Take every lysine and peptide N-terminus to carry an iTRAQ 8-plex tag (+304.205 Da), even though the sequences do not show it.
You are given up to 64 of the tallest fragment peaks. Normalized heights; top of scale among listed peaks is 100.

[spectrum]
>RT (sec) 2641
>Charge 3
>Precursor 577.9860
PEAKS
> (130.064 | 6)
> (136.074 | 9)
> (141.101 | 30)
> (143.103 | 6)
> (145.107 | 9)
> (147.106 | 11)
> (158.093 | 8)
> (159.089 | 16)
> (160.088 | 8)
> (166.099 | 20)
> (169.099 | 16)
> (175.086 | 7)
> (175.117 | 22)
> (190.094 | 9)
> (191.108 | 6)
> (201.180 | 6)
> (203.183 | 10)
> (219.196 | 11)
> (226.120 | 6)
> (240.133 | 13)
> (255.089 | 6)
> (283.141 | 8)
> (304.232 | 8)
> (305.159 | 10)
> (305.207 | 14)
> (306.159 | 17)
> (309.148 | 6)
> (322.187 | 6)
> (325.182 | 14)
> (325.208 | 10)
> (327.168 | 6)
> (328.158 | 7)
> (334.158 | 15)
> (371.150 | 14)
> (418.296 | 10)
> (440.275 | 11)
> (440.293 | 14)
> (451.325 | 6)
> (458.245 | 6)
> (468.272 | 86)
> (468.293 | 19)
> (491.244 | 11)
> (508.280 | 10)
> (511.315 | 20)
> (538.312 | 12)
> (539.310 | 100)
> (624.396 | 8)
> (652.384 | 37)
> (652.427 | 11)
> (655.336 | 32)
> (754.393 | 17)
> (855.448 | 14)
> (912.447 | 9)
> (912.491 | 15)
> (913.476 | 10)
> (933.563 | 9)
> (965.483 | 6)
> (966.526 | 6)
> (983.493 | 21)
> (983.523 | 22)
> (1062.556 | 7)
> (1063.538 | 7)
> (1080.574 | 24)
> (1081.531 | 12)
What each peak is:
175.117,y(1)
322.187,y(2)
655.336,y(4)
754.393,y(5)
855.448,y(6)
912.491,y(7)
983.523,y(8)
1080.574,y(9)
468.272,b(1)
539.310,b(2)
158.093,y(1)-NH3
305.159,y(2)-NH3
491.244,y(3)-NH3
965.483,y(8)-H2O
1062.556,y(9)-H2O
1063.538,y(9)-NH3
440.275,a(1)
511.315,a(2)
624.396,a(3)
141.101,internal PA-CO
169.099,internal PA
226.120,internal PAG
327.168,internal PAGT
136.074,imm. Y
Putative peptide: YALPAGTVFWFR [99%]
Formula: C79[13C]7H122N19[15N]O18
Theoretical neutral mass: 1730.9451 Da
Mass error: -5.2 ppm
Explained intensity: 52%
Species: Thermococcus eurythermalis
Observed mass: 1730.936 Da
Order not shown by the fragments: F9-W10

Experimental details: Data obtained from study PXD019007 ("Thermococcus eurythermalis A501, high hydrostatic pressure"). The sample was taken from Thermococcus eurythermalis. Cells lysed in urea/thiourea/CHAPS, reduced, alkylated, acetone precipitated, trypsin digested, 8-plex iTRAQ labelled, pooled, SCX fractionated into 20 fractions; nano-LC C18 35 min gradient, TripleTOF 5600 IDA. Conditions of this sample: strain: A501; material: cells; medium: Thermococcales rich medium; genome: CP008887-CP008888. The digesting enzyme was trypsin. Measurements were performed with TripleTOF 5600 as the instrument.